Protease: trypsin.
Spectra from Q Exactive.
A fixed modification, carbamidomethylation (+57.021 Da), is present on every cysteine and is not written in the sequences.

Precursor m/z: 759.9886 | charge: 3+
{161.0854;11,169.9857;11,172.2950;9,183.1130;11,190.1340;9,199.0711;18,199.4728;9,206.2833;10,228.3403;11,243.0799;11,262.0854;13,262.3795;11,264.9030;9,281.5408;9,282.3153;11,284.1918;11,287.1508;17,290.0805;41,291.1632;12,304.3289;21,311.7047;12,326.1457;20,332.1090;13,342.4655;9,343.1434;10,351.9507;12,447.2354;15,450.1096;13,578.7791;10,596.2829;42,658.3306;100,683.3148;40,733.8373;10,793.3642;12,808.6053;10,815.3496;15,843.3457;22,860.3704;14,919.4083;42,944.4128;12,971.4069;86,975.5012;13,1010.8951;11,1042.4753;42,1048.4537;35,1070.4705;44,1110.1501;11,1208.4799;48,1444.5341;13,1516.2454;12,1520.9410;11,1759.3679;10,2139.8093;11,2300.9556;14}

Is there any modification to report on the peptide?
No.

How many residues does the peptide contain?
The peptide is 17 residues long.

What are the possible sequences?
* FRYESCQVCECTPNNWK, probability 0.99

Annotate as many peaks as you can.
447.2354 y3, 658.3306 y5, 919.4083 y7, 1048.4537 y8, 1208.4799 y9, 596.2829 b4, 683.3148 b5, 843.3457 b6, 971.4069 b7, 1070.4705 b8, 287.1508 b2-NH3, 815.3496 a6, 1042.4753 a8, 262.0854 int(CT), 290.0805 int(CE), 326.1457 int(PNN), 450.1096 int(CEC)

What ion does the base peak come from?
That peak, m/z 658.3306, is y5: the last 5 residues (PNNWK), charge 1+.

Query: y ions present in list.
y3, y5, y7, y8 and y9.